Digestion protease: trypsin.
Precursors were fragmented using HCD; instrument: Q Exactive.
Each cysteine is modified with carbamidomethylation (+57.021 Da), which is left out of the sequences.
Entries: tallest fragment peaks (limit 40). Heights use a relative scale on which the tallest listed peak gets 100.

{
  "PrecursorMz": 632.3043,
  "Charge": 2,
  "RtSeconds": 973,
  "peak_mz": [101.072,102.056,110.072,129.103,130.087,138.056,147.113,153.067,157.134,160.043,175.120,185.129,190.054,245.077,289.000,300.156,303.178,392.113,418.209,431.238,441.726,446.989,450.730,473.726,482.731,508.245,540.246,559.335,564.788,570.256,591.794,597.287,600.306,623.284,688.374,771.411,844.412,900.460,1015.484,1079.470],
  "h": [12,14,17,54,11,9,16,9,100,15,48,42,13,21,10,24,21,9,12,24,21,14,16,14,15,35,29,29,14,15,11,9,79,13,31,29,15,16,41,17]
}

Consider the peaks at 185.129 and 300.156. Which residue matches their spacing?
The gap is 115.027, which matches aspartate (D), residue mass 115.027.

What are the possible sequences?
ALDEM(ox)EKQQR (confidence 99%)

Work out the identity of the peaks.
157.134 (a2), 600.306 (parent-CH4SO++), 175.120 (y1), 185.129 (b2), 1015.484 (y8-CH4SO), 508.245 (y8-CH4SO++), 688.374 (y5), 559.335 (y4), 771.411 (y6-CH4SO), 540.246 (y8++), 300.156 (b3), 431.238 (y3), 303.178 (y2), 245.077 (int DE), 450.730 (y7-CH4SO++), 900.460 (y7-CH4SO), 482.731 (y7++), 102.056 (immonium E), 473.726 (y7-H2O++), 101.072 (immonium Q), 418.209 (y6++), 392.113 (int DEM(ox))

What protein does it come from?
Paraspeckle component 1 (PSPC1, Q8WXF1, Homo sapiens), residues 281 to 290.

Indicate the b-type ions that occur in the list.
b2 and b3.

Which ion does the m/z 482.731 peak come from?
That's y7++ at m/z 482.731, in other words the last 7 residues (EMEKQQR), charge 2+.

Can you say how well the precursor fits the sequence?
Taking 632.3035 as the calculated m/z, the error equals +1.2 ppm.